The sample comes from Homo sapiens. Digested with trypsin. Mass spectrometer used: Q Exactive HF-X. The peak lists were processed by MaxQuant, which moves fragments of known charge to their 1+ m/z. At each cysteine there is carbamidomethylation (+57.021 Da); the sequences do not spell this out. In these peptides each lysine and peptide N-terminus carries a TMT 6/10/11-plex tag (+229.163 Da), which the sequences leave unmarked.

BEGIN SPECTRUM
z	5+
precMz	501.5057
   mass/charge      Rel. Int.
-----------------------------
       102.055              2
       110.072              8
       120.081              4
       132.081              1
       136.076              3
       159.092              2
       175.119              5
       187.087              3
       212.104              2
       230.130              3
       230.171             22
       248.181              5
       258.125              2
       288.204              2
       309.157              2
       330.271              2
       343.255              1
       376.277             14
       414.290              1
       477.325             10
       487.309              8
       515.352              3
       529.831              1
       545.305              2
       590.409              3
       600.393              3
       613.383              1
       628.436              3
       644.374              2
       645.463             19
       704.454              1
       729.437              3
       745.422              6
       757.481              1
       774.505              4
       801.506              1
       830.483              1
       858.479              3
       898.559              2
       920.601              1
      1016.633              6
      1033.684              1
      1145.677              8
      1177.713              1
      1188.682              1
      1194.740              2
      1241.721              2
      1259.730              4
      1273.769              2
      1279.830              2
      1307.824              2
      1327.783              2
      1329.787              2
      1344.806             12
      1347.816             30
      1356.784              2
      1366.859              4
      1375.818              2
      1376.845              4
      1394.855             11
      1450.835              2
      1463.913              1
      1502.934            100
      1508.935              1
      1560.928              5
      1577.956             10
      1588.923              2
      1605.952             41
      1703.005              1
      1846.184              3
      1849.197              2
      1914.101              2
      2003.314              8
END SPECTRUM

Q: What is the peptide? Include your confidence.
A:
1) GRPPAEKLSPNPPNLTK: 99%

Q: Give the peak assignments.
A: 376.277: y1 | 477.325: y2 | 590.409: y3 | 704.454: y4 | 801.506: y5 | 898.559: y6 | 1194.740: b7 | 1307.824: b8 | 1394.855: b9 | 1605.952: b11 | 1703.005: b12 | 1914.101: b14 | 1177.713: b7-NH3 | 1376.845: b9-H2O | 1588.923: b11-NH3 | 1279.830: a8 | 1366.859: a9 | 1577.956: a11 | 309.157: internal PNP | 600.393: internal EKL | 102.055: immonium E | 230.171: intact tag

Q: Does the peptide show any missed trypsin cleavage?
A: 1 altogether: after K7.